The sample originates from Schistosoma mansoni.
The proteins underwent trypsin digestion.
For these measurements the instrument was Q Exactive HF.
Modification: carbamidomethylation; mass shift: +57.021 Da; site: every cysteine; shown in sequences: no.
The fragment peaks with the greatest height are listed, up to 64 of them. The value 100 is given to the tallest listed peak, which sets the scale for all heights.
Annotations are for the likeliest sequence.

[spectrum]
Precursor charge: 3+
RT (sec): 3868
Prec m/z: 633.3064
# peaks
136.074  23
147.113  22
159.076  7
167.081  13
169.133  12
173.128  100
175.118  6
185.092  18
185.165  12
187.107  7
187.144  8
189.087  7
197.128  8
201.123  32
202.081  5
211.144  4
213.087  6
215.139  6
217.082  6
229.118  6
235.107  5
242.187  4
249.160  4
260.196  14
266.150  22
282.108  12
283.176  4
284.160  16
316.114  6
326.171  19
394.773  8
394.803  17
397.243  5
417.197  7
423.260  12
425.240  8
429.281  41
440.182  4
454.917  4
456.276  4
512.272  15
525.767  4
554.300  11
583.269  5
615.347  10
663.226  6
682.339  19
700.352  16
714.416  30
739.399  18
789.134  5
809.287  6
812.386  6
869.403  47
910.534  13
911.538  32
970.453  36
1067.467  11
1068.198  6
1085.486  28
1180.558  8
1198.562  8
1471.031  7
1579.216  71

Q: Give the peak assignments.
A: 147.113 is y1, 260.196 is y2, 423.260 is y3, 554.300 is y4, 812.386 is y6, 869.403 is y7, 970.453 is y8, 1085.486 is y9, 1198.562 is y10, 201.123 is b2, 417.197 is b4, 700.352 is b7, 242.187 is y2-H2O, 1067.467 is y9-H2O, 1180.558 is y10-H2O, 284.160 is b3-H2O, 583.269 is b6-H2O, 682.339 is b7-H2O, 173.128 is a2, 159.076 is internal-TG, 167.081 is internal-PS-H2O, 185.092 is internal-PS, 187.107 is internal-SV, 187.144 is internal-LT-CO, 189.087 is internal-TD-CO, 197.128 is internal-LT-H2O, 215.139 is internal-LT, 217.082 is internal-TD, 229.118 is internal-LD, 316.114 is internal-GEE, 397.243 is internal-PSVL, 136.074 is immonium Y

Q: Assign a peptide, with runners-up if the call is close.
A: SLTDPSVLDTGEEMYIK - 99%
Likely also present: DPLVSNLFTPVVGEPGKK (3+), giving 213.087 is b2, 326.171 is b3, 425.240 is b4, 429.281 is y4, 512.272 is b5, 615.347 is y6, 714.416 is y7, 739.399 is b7, 910.534 is y9